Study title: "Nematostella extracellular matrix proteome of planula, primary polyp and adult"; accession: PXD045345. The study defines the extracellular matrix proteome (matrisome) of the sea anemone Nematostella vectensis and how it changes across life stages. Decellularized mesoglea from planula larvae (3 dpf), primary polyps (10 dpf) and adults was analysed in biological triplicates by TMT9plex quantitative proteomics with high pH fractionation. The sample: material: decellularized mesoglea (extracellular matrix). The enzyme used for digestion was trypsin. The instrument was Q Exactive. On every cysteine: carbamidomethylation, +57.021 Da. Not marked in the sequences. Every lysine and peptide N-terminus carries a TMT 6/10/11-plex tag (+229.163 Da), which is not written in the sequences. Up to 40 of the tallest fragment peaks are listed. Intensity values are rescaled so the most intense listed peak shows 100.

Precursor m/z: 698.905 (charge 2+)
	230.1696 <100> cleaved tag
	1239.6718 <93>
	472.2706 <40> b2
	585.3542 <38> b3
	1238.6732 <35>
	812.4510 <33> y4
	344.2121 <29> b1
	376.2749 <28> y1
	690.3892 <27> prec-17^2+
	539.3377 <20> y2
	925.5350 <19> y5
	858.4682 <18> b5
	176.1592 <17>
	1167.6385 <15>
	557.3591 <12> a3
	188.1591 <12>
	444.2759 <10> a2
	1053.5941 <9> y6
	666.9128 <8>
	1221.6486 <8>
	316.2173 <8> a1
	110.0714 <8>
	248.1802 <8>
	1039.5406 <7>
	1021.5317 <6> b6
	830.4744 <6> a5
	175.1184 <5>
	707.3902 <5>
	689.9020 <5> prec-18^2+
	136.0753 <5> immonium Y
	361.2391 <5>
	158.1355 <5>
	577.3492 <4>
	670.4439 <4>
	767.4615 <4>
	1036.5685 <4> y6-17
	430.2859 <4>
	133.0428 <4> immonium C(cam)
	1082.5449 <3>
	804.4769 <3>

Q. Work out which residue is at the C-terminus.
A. That is lysine (K).

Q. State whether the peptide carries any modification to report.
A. No modification to report.

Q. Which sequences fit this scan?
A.
- NQLLCYK [near certain]

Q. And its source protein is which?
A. Eukaryotic translation initiation factor 3 subunit L (v1g169424, A7SDW5), residues 453 to 459.

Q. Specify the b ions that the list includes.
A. b1, b2, b3, b5 and b6.